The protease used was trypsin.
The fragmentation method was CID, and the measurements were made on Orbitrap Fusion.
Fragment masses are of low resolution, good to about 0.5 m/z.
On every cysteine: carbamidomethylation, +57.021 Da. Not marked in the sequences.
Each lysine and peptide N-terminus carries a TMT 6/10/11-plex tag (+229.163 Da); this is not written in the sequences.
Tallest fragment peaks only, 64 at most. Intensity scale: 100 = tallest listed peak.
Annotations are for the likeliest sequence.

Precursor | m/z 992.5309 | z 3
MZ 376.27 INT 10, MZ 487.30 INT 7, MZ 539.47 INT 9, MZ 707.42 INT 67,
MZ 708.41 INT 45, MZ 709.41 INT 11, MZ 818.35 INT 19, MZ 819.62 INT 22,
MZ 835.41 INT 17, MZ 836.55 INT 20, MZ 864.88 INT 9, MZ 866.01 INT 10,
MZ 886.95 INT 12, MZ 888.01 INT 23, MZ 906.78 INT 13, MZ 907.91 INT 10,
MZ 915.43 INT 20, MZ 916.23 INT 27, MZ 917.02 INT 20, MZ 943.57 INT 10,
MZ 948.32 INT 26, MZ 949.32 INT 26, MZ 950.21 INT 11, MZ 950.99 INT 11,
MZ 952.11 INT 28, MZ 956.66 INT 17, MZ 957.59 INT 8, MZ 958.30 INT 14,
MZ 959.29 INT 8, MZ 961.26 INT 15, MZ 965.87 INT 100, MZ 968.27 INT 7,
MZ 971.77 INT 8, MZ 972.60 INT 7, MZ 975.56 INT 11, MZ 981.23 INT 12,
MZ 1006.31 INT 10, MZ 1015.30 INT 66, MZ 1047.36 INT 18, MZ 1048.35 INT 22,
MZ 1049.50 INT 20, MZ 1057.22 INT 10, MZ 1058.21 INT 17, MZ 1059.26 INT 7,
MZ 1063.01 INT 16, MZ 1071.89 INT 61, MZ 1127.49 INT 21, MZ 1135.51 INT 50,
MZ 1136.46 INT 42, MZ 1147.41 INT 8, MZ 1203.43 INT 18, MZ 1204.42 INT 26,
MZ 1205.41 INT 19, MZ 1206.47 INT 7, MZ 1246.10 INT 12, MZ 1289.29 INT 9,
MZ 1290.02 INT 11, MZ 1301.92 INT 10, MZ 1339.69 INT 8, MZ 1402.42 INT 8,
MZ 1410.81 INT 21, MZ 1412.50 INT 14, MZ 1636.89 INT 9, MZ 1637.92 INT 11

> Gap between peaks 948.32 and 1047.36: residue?
A difference of 99.04 is observed; it matches valine (V), residue mass 99.07.

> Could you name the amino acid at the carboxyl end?
The residue is lysine (K).

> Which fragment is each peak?
m/z 376.27: y1
m/z 707.42: y4
m/z 835.41: y5
m/z 948.32: y6
m/z 1047.36: y7
m/z 1203.43: y9
m/z 487.30: b3
m/z 958.30: b7
m/z 1057.22: b8
m/z 818.35: b13++
m/z 886.95: b14++
m/z 915.43: b15++
m/z 1135.51: b19++
m/z 959.29: b7 isotope

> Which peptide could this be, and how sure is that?
AVSPENMVTFSENHGVVIQPAYK
Confidence in the match: almost certain

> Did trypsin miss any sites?
No.

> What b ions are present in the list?
b3, b7, b8, b13, b14, b15 and b19.

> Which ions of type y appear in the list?
y1, y4, y5, y6, y7 and y9.

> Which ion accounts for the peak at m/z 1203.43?
Ion y9 is the peak at m/z 1203.43: the last 9 residues (GVVIQPAYK), charge 1+.